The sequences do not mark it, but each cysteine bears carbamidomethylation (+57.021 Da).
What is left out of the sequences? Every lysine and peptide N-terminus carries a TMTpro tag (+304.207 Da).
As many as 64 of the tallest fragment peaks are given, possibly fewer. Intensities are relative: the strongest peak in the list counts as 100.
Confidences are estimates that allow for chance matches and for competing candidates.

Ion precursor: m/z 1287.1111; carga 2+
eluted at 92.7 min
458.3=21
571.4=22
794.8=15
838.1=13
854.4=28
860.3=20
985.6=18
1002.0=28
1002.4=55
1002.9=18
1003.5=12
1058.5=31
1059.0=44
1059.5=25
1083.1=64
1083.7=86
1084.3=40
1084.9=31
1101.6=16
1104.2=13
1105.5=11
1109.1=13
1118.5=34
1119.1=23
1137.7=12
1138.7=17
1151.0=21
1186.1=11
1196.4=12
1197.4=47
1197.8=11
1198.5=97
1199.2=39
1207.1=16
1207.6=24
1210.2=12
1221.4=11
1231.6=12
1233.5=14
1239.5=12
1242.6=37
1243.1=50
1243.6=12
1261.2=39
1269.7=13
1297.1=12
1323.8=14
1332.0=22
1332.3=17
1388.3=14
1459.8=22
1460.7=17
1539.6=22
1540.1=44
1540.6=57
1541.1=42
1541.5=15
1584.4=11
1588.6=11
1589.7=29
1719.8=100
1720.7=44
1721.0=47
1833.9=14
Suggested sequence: SHCLAEVENDEMPADLPSLAA [50%]; alternatively SHCIAEVENDEMPADLPSLAA [50%]
Precursor neutral mass: 2572.208 Da
Peak assignments for the leading candidate: 458.3 -> y5, 571.4 -> y6, 794.8 -> b11^2, 854.4 -> y9, 985.6 -> y10, 1002.0 -> b15^2, 1002.4 -> b6, 1058.5 -> b16^2, 1101.6 -> b7, 1207.1 -> b19^2, 1242.6 -> b20^2, 1459.8 -> b10, 1460.7 -> b10 M+1, 1588.6 -> b11, 1719.8 -> b12, 1720.7 -> b12 M+1

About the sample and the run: The material is from Macaca mulatta. Experimental condition: run type: fraction series; material: seminal fluid; mixed conditions: pre-THC, moderate THC, heavy THC and post-discontinuation samples plus pooled reference. The protein sample was treated with trypsin for digestion. These spectra were measured on Orbitrap Fusion. Fragments were measured at unit resolution, so match them within 0.5 m/z.